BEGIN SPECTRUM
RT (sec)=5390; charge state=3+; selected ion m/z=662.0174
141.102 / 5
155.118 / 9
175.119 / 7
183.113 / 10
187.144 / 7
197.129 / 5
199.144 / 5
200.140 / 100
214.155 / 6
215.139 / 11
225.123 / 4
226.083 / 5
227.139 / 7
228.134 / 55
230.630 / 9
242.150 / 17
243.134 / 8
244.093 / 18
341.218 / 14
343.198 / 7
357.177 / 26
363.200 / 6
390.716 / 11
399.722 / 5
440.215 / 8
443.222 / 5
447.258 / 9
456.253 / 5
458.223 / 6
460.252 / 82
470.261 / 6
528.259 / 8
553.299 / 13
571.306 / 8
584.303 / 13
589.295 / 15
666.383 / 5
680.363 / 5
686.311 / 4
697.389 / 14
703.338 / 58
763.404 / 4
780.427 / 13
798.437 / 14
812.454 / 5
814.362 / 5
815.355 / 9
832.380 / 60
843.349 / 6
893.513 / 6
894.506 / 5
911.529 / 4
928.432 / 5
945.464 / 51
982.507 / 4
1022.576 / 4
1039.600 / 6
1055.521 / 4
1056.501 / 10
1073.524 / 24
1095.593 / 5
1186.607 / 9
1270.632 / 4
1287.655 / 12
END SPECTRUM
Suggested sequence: NIIDQITLQLENEPSTR (near certain)
Modified residues: none
Formula: C84H142N24O31
Calculated monoisotopic mass: 1983.0273 Da
Explained intensity: 84%
Cleavages seen: 13 of 16
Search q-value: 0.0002
Measured neutral mass: 1983.030 Da
Interpreted peaks: 175.119 [y1], 187.144 [IT-CO internal], 197.129 [IT-H2O internal], 200.140 [a2], 214.155 [QI-CO internal], 215.139 [IT internal], 225.123 [LE-H2O internal], 228.134 [b2], 230.630 [y4^2], 242.150 [QI internal], 243.134 [LE internal], 244.093 [DQ internal], 341.218 [b3], 343.198 [QIT internal], 357.177 [IDQ internal], 363.200 [y3], 443.222 [y4-NH3], 458.223 [DQIT internal], 460.252 [y4], 470.261 [IIDQ internal], 528.259 [y9-H2O^2], 584.303 [b5], 589.295 [y5], 680.363 [b6-NH3], 686.311 [y6-NH3], 697.389 [b6], 703.338 [y6], 780.427 [b7-H2O], 798.437 [b7], 814.362 [y7-H2O], 815.355 [y7-NH3], 832.380 [y7], 893.513 [b8-H2O], 911.529 [b8], 928.432 [y8-NH3], 945.464 [y8], 1055.521 [y9-H2O], 1056.501 [y9-NH3], 1073.524 [y9], 1186.607 [y10], 1270.632 [y11-NH3], 1287.655 [y11]

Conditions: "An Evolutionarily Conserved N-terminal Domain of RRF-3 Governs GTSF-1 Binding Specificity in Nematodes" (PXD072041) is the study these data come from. The study's record names Caenorhabditis briggsae and Pristionchus pacificus. The sample: material: whole animals (gravid adults); genotype: wild type; treatment: IgG control (rabbit IgG); time: adult; extract: immunoprecipitation. The enzyme used for digestion was trypsin. The fragmentation method was HCD, and the measurements were made on Q Exactive Plus.